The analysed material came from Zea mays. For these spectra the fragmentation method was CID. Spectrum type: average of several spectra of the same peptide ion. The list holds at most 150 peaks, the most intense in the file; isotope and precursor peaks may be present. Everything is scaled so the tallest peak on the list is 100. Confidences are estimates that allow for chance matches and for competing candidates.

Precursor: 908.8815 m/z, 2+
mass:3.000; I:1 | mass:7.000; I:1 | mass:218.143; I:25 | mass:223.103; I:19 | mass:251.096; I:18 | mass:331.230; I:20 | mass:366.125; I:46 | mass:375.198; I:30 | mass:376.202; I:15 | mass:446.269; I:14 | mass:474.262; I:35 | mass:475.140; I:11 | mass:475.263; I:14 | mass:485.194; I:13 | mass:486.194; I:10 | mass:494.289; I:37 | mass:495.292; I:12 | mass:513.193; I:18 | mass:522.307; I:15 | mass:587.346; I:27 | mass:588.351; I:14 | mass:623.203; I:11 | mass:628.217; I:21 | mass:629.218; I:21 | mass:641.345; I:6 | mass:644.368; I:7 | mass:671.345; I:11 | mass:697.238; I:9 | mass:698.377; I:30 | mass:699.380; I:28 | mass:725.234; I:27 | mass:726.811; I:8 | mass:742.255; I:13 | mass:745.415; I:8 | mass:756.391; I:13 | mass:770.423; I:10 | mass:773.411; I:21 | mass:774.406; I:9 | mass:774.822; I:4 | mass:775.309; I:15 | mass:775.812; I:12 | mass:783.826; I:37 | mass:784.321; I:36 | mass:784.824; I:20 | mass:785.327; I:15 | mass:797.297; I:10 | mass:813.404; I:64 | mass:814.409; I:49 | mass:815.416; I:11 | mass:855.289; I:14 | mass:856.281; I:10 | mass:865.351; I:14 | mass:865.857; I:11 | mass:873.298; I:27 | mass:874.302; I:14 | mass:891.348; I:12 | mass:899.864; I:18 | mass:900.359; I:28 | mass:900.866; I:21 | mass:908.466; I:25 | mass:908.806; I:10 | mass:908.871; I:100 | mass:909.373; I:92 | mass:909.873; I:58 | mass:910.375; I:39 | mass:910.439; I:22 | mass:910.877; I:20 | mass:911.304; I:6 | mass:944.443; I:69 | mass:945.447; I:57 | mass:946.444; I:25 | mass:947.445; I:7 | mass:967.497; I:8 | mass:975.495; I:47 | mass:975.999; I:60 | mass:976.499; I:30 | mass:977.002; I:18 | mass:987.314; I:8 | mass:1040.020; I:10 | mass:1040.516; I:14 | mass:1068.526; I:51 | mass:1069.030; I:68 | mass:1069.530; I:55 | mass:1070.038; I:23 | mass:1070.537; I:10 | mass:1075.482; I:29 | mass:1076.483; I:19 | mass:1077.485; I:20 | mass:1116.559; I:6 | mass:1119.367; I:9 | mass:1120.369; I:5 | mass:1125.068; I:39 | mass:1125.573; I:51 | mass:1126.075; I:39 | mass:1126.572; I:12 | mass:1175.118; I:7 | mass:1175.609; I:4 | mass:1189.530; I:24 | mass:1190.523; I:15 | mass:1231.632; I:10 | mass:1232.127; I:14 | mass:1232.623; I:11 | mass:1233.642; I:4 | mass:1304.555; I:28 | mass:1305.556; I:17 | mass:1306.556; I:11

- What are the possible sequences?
  SYN(+0.98)FDNMMDGFYIAK, confident

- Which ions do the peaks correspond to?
  parent++ 908.871, parent++ 13C 909.373, y8 944.443, y7 813.404, parent++ 13C2 909.873, y8 13C 945.447, y7 13C 814.409, b3 366.125, parent++ 13C3 910.375, y4 494.289, y13++ 783.826, y13++ 13C 784.321, y6 698.377, y9 1075.482, parent-NH3++ 900.359, y11 1304.555, b6-NH3 725.234, b7 873.298, y2 218.143, y8 13C2 946.444, y10 1189.530, parent-NH3++ 13C 900.866, b5 628.217, y13++ 13C2 784.824, y3 331.230, y9 13C2 1077.485, a2 223.103, y9 13C 1076.483, parent-H2O++ 899.864, b2 251.096, b4 513.193, y11 13C 1305.556, y13-NH3++ 775.309, y10 13C 1190.523, y13++ 13C3 785.327, y14++ 865.351, b7 13C 874.302, b7-H2O 855.289, b6 742.255, a4 485.194, y4 13C 495.292, y13-NH3++ 13C 775.812, y11 13C2 1306.556, y7 13C2 815.416, y14++ 13C 865.857, b7-NH3 856.281, b9 1119.367, b8-NH3 987.314, y8 13C3 947.445, b9 13C 1120.369, y13-H2O++ 774.822

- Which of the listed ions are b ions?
  b2, b3, b4, b5, b6, b7 and b9.

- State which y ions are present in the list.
  y2, y3, y4, y6, y7, y8, y9, y10, y11, y13 and y14.

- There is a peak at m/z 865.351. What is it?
  The ion y14++ gives the peak at m/z 865.351; it corresponds to the last 14 residues (YNFDNMMDGFYIAK), charge 2+.